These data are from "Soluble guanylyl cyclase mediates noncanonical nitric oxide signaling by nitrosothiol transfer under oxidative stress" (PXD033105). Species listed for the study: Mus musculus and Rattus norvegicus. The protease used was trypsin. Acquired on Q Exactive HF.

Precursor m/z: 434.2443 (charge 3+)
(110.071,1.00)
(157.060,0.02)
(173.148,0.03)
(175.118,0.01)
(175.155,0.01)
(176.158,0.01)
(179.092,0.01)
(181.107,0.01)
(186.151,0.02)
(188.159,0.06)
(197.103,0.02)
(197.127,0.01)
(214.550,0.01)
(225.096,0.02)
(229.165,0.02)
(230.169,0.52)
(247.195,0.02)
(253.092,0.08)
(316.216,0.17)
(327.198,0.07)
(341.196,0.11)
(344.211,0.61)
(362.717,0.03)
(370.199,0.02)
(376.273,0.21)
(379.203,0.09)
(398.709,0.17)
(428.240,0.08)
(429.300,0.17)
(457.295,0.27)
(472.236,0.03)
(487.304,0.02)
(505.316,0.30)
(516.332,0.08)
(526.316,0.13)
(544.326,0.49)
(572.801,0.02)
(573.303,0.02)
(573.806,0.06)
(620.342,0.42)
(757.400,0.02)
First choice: [TMT6plex]-NLSHDEK[TMT6plex] - 99%
Protein: Transcription factor A, mitochondrial (Tfam, Q91ZW1); Protein positions: 190-196; Precursor neutral mass: 1299.711 Da
Identified fragments:
376.27: y1 +K[TMT6plex]
505.32: y2 +E
620.34: y3 +D
757.40: y4 +H
379.20: y4^2
344.21: b1 +[TMT6plex]-N
457.30: b2 +L
544.33: b3 +S
341.20: b4^2 +H
398.71: b5^2 +D
487.30: y2-18
370.20: y4-18^2
526.32: b3-18
316.22: a1
429.30: a2
516.33: a3
428.24: parent-18^3
197.10: internal SH-28
225.10: internal SH
253.09: internal HD
110.07: imm. H
230.17: intact tag